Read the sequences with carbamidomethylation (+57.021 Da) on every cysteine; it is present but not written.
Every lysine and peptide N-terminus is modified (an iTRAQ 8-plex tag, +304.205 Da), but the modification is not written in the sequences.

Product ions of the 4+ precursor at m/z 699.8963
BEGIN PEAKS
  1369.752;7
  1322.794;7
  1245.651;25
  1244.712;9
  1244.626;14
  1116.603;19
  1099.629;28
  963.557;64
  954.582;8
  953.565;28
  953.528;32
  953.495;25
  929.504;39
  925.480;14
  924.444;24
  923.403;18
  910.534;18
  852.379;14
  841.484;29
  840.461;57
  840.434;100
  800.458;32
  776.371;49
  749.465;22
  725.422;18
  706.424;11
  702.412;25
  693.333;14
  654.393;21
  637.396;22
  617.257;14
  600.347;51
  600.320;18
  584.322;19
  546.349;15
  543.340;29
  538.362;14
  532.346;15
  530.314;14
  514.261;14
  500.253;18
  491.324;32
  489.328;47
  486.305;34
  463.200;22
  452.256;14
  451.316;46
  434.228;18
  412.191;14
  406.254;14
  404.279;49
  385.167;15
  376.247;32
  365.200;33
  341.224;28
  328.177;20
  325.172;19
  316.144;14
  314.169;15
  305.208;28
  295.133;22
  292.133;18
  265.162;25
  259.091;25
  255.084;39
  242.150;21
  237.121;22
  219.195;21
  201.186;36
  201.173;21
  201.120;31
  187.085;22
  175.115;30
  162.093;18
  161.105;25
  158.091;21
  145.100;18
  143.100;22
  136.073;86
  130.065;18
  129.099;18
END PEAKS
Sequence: VSYADLYQLAGVIAVEVTGGPTIR
Certainty: good, 90%
Not ruled out: none close
Modifications: only the fixed ones; Mass error: +6.6 ppm; Cleavages seen: 11 of 23; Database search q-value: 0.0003; Protein's organism: Arachis hypogaea; Neutral mass: 2795.556 Da; Order not fixed by the main ion series: S2-A4, L9-I13, A14-V15, V17-T18, P21-R24
Explained peaks: 136.073 (imm. Y), 158.091 (y1-NH3), 242.150 (int. LAG), 404.279 (b1), 486.305 (y4), 600.347 (y6), 725.422 (b4), 800.458 (y8), 840.434 (b5), 929.504 (y9), 953.528 (b6), 1099.629 (y11), 1116.603 (b7), 1244.626 (b8)

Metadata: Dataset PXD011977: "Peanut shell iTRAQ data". Source organism: Arachis hypogaea. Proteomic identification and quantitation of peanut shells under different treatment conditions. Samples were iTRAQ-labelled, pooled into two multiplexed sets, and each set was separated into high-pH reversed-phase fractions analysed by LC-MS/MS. Sample details: run type: fraction series; material: shell; extract: high-pH reversed-phase peptide fraction; itraq channels: mixed treatment conditions. Peptides were produced with trypsin as the protease. Acquisition was done on TripleTOF 5600.